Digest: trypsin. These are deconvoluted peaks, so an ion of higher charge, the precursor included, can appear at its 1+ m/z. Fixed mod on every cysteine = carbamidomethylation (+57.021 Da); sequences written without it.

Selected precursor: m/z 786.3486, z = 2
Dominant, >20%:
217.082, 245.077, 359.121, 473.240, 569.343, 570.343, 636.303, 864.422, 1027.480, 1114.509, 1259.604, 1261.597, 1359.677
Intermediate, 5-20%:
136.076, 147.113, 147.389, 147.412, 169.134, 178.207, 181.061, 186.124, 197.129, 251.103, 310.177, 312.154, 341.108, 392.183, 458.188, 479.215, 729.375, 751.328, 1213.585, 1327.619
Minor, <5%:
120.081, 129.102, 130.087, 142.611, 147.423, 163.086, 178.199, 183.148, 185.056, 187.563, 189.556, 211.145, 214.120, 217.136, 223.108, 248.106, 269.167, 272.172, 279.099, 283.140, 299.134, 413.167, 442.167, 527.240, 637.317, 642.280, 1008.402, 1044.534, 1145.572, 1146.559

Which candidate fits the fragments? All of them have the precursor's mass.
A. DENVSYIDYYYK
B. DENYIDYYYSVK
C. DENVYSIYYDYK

Answer: A
Ion matches (b and y): 13 for A, 5 for B and 10 for C.

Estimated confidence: confident
Ion assignments:
- 147.113: y(1)
- 310.177: y(2)
- 473.240: y(3)
- 636.303: y(4)
- 751.328: y(5)
- 864.422: y(6)
- 1027.480: y(7)
- 1114.509: y(8)
- 1213.585: y(9)
- 1327.619: y(10)
- 245.077: b(2)
- 359.121: b(3)
- 458.188: b(4)
- 129.102: y(1)-18
- 130.087: y(1)-17
- 341.108: b(3)-18
- 217.082: a(2)
- 186.124: internal-NV-28
- 214.120: internal-NV
- 223.108: internal-SY-28
- 251.103: internal-SY
- 279.099: internal-DY
- 392.183: internal-YID
- 479.215: internal-SYID
- 136.076: imm(Y)